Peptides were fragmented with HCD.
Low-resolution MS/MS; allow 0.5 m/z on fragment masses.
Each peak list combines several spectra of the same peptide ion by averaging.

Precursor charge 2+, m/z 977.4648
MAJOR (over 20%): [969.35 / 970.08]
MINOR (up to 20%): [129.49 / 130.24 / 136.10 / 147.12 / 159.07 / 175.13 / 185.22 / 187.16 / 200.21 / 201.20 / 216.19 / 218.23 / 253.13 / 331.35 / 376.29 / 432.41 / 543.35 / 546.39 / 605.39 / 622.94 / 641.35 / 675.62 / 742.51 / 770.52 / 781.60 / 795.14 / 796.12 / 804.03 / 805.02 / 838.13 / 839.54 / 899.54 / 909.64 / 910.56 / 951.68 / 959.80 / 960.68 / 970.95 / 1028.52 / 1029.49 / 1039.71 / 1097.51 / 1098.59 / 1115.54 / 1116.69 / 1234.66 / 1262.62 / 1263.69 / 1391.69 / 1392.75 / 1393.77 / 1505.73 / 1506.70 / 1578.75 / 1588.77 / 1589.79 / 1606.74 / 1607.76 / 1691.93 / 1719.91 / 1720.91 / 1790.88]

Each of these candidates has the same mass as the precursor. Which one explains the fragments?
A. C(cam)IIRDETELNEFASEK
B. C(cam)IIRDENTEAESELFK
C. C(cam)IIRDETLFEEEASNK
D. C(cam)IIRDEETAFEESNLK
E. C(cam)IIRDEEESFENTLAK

Chosen: E (C(cam)IIRDEEESFENTLAK).

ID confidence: firm, 99%
What each peak is: parent-NH3^2 969.35; b11-NH3 1391.69; y2 218.23; y1 147.12; b11-NH3 isotope 1392.75; b8-NH3 1028.52; b10-NH3 1262.62; b9-NH3 1115.54; b10-NH3 isotope 1263.69; b7-NH3 899.54; b9-NH3 isotope 1116.69; b13-NH3 1606.74; b6-NH3 770.52; b8-NH3 isotope 1029.49; y5 546.39; b12-NH3 1505.73; b15-NH3 1790.88; b12-NH3 isotope 1506.70; y3 331.35; b5-NH3 641.35; y8 909.64; y4 432.41; b13-NH3 isotope 1607.76; y6 675.62; b14-NH3 isotope 1720.91; y2-H2O 200.21; b14-NH3 1719.91; b4 543.35